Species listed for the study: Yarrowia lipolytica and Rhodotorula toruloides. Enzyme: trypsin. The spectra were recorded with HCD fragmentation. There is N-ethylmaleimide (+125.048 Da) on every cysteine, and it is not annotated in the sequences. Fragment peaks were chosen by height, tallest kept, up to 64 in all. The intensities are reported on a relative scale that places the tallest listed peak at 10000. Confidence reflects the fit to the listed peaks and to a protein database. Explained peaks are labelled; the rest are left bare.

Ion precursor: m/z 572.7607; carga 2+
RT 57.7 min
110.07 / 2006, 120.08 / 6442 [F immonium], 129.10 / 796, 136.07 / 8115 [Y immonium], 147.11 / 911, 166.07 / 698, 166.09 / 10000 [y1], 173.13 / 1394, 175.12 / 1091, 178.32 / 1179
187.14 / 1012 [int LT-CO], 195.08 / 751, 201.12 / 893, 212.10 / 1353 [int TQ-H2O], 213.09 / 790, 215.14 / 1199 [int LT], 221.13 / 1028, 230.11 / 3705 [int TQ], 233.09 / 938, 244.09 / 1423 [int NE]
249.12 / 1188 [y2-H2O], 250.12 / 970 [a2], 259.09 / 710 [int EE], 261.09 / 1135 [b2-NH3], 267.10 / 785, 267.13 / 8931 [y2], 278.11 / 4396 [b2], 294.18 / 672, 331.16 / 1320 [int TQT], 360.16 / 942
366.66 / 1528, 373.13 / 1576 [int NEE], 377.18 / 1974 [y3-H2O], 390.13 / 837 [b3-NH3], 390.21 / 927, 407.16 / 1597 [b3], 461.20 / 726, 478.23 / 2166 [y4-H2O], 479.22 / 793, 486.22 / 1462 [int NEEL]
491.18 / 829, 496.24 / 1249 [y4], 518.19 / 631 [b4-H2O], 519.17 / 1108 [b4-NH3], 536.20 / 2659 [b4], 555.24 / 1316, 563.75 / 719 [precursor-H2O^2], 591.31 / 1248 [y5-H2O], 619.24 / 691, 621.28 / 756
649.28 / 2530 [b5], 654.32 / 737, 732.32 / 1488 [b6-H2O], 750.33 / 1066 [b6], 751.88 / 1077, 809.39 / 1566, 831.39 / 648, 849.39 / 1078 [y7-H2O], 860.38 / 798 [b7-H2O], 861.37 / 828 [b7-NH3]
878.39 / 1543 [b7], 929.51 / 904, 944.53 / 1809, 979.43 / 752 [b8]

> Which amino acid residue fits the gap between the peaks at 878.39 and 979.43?
The distance between the peaks is 101.04, which fits the residue mass of threonine (T), 101.05.

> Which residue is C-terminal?
That is phenylalanine (F).

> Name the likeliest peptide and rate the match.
{"YNEELTQTF": 0.99}

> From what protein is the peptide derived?
RHTO0S09e07470g1_1 (RHTO0S_09e07470g, A0A061B4D8, Rhodotorula toruloides), residues 308 to 316; number of other genes with the same peptide: 5.